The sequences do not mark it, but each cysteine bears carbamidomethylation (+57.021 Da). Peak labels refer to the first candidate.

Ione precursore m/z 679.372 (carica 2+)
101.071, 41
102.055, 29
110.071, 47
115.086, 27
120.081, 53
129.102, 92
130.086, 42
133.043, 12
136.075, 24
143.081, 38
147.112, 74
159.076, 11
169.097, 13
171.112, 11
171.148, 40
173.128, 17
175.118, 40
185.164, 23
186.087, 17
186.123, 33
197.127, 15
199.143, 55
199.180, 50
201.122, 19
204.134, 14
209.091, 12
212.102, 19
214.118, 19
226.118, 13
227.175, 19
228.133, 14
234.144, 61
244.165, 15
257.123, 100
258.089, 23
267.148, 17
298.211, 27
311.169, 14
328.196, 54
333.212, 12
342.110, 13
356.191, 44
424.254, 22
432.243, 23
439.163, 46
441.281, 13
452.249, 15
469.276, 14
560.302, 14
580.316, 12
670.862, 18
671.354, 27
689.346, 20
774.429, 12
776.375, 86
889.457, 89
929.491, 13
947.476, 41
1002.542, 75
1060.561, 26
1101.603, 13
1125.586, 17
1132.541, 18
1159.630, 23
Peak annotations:
ion	m/z
imm. Q	101.071
imm. E	102.055
a2	115.086
y1-18	129.102
y1-17	130.086
b2	143.081
y1	147.112
b3	257.123
a4	328.196
b4	356.191
y4	432.243
a5	441.281
b5-17	452.249
b5	469.276
y5	560.302
y6	689.346
y7	776.375
y8	889.457
y9	1002.542
y10	1101.603
Putative peptide: AANVLLSEQGEVK
Confidence: firm
Monoisotopic mass: 1356.7249 Da
Share of listed intensity explained: 46%
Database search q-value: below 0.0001
Measured neutral mass: 1356.729 Da
Stretches of unproven order: G10-V12

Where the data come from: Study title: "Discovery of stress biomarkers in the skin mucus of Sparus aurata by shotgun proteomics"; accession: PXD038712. Organism: Sparus aurata. The peptides come from proteins digested with trypsin. The instrument was Q Exactive.